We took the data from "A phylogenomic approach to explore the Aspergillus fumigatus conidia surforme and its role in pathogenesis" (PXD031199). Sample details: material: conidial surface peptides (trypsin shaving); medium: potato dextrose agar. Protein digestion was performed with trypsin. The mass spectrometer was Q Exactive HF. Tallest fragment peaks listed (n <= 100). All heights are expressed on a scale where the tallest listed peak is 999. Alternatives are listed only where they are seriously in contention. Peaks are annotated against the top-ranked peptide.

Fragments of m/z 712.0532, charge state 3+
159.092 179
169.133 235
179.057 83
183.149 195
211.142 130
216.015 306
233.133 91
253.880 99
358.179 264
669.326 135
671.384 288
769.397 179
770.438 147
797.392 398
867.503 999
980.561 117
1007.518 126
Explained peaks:
ion	m/z
internal-PI-CO	183.149
internal-PI	211.142
internal-PIM(+15.99)	358.179
b(7)	669.326
y(7)	671.384
y(8)	770.438
b(9)	797.392
y(9)	867.503
b(11)	1007.518
Best candidate: GAPARDTGAPIM(+15.99)IPVGPATLGR [0.90]
Calculated monoisotopic mass: 2133.1365 Da | Explained intensity: 68% | Bond coverage: 6 of 21 | Protein: ATP synthase subunit beta (ALT_6873, A0AAN4PNT8) | Residues: 111-132 | Order taken from the database: G1-T7, G8-A9, P10-I11, M12-I13, G16-R22